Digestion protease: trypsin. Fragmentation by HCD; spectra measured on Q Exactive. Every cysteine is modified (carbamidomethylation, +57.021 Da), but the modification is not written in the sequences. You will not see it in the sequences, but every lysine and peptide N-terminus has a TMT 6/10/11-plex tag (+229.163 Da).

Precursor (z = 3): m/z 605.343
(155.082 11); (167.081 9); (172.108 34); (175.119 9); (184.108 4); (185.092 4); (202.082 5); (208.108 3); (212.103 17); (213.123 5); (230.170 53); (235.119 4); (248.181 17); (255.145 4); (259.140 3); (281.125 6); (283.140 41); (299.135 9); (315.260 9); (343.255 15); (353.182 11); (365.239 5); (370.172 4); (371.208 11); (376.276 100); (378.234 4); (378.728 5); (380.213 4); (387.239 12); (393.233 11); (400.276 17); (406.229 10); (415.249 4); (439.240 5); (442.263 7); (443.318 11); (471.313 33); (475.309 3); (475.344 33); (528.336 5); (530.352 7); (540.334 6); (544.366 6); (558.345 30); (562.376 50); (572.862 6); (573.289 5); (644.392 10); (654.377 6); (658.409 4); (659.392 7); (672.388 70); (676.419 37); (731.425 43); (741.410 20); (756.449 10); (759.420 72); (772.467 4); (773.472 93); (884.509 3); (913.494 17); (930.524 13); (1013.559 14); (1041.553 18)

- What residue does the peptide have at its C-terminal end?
  Lysine (K)

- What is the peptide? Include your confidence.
  LGASNSPGQPNSVK, near certain

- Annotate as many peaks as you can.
  376.28 y1 | 475.34 y2 | 562.38 y3 | 676.42 y4 | 773.47 y5 | 387.24 y5++ | 343.26 b1 | 400.28 b2 | 471.31 b3 | 558.35 b4 | 672.39 b5 | 759.42 b6 | 913.49 b8 | 1041.55 b9 | 544.37 y3-H2O | 658.41 y4-H2O | 659.39 y4-NH3 | 756.45 y5-NH3 | 378.23 y5-H2O++ | 378.73 y5-NH3++ | 884.51 y6-NH3 | 442.26 y6-H2O++ | 540.33 b4-H2O | 654.38 b5-H2O | 741.41 b6-H2O | 315.26 a1 | 443.32 a3 | 530.35 a4 | 644.39 a5 | 731.43 a6 | 1013.56 a9 | 155.08 PG internal | 167.08 SP-H2O internal | 184.11 PN-CO internal | 185.09 SP internal | 202.08 SN internal | 212.10 PN internal | 281.13 NSP-H2O internal | 283.14 PGQ internal | 299.14 NSP internal | 370.17 SPGQ internal | 230.17 cleaved tag

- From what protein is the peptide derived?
  RNA-binding protein 25 (RBM25, P49756), residues 672 to 685.

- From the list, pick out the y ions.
  y1, y2, y3, y4 and y5.

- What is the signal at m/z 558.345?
  The signal at m/z 558.345 corresponds to b4, namely the first 4 residues (LGAS), charge 1+.

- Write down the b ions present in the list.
  b1, b2, b3, b4, b5, b6, b8 and b9.